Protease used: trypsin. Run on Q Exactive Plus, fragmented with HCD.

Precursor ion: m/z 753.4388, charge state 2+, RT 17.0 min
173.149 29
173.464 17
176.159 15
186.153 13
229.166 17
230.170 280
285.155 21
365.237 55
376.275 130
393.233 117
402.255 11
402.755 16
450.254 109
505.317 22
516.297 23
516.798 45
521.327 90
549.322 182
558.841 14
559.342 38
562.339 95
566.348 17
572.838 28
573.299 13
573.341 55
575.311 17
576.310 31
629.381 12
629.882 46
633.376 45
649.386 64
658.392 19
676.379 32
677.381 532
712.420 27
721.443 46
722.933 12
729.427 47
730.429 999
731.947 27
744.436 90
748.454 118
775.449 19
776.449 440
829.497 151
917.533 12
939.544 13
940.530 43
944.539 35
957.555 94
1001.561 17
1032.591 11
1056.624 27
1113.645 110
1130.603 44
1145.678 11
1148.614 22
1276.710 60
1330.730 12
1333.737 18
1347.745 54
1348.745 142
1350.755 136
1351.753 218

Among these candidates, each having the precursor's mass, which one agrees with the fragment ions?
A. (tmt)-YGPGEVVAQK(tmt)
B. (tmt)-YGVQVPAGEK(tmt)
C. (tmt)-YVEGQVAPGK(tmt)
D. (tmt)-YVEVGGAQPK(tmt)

Answer: B
Matches among the b and y ions: 6 for A, 17 for B, 4 for C and 4 for D.

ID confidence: 0.99
Peaks accounted for: 230.17 [tag ion], 285.16 [int GVQ], 365.24 [a1], 376.28 [y1], 393.23 [b1], 450.25 [b2], 505.32 [y2], 521.33 [a3], 549.32 [b3], 562.34 [y3], 633.38 [y4], 649.39 [a4], 677.38 [b4], 712.42 [y5-H2O], 730.43 [y5], 744.44 [prec-H2O++], 748.45 [a5], 776.45 [b5], 829.50 [y6], 939.54 [y7-H2O], 940.53 [y7-NH3], 944.54 [b7], 957.56 [y7], 1001.56 [b8], 1056.62 [y8], 1113.65 [y9], 1130.60 [b9]